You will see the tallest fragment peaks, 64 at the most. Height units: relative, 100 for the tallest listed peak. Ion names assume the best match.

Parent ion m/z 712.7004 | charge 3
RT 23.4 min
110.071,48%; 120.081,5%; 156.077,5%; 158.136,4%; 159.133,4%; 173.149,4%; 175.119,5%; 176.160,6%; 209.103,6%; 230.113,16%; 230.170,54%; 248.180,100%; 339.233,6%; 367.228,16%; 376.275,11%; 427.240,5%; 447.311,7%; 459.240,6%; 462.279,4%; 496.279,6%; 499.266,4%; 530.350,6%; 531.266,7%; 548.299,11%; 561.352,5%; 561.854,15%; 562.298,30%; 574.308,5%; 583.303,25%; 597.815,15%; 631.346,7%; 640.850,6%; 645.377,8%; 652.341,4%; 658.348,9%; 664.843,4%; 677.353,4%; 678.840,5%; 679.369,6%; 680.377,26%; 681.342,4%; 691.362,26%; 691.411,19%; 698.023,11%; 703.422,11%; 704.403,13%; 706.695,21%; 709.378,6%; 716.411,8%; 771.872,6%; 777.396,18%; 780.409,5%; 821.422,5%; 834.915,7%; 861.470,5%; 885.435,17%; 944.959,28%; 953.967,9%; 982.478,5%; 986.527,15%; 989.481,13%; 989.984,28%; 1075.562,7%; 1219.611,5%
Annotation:
376.28	y1
447.31	y2
709.38	y4
780.41	y5
459.24	y6++
531.27	y8++
861.47	b5
1075.56	b7
1219.61	b9
678.84	b10++
771.87	b12++
530.35	y3-CH4SO
645.38	y4-CH4SO
691.36	y4-H2O
716.41	y5-CH4SO
427.24	y6-CH4SO++
499.27	y8-CH4SO++
706.70	parent-H2O+++
110.07	immonium H
120.08	immonium F
230.17	tag ion
Peptide matches:
1. [+229.1629]-VQEQFVDGSHADM[+15.9949]AK[+229.1629]: 0.99
Mods: a TMT 6/10/11-plex tag on the N-terminus, oxidation on M13 and a TMT 6/10/11-plex tag on K15 | Matched intensity: 31% | Species: Oceanidesulfovibrio marinus | Neutral mass: 2135.079 Da

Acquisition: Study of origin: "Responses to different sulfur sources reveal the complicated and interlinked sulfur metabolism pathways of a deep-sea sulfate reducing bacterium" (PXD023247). The sample analysed here came from Oceanidesulfovibrio marinus. Experimental condition: run type: fraction series; strain: CS1; material: cells. Digestion: trypsin. Instrument: Q Exactive Plus (fragmentation by HCD).